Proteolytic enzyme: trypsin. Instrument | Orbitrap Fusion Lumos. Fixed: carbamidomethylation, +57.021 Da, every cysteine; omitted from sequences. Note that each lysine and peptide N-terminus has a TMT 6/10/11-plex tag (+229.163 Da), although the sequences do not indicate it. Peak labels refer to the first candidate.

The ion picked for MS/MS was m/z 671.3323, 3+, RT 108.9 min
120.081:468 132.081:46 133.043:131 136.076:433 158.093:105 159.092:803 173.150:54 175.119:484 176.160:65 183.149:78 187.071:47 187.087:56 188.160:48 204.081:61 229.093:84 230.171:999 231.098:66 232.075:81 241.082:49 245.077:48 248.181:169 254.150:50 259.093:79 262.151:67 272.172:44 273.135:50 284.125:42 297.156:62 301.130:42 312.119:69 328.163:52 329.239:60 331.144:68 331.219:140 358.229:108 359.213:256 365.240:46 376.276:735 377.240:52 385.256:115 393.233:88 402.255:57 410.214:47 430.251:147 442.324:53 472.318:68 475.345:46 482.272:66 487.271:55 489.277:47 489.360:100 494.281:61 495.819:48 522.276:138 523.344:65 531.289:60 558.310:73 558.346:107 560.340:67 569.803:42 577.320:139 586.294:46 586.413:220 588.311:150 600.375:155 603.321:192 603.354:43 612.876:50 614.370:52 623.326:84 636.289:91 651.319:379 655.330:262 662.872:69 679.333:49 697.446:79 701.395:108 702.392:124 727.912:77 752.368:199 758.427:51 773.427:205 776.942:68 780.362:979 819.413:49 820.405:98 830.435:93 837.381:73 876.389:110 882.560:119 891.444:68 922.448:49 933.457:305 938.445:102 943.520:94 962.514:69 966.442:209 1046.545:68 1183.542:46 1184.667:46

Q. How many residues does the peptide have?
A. It contains 14 residues.

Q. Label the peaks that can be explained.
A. imm C(cam) = 133.043; imm Y = 136.076; y1-NH3 = 158.093; imm W = 159.092; y1 = 175.119; tag ion = 230.171; y2 = 262.151; internal-VNN = 328.163; internal-CAV = 331.144; a1 = 331.219; b1 = 359.213; y4 = 489.277; a2 = 494.281; b2 = 522.276; y5-NH3 = 586.294; y5 = 603.321; a3 = 623.326; b3 = 651.319; y6 = 702.392; a4 = 752.368; y7 = 773.427; b4 = 780.362; y8 = 933.457; a5 = 938.445; b5 = 966.442; y9 = 1046.545

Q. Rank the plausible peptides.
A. {"EYEEWICAVNNISR": "99%"}

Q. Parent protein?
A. DCC-interacting protein 13-beta (Appl2, Q8K3G9), residues 362 to 375.

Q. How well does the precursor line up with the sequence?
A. Theoretical m/z = 671.3297, thus error = +3.9 ppm.

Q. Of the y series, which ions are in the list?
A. y1, y2, y4, y5, y6, y7, y8 and y9.

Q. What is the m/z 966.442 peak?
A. Ion b5 is the peak at m/z 966.442: the first 5 residues (EYEEW), charge 1+.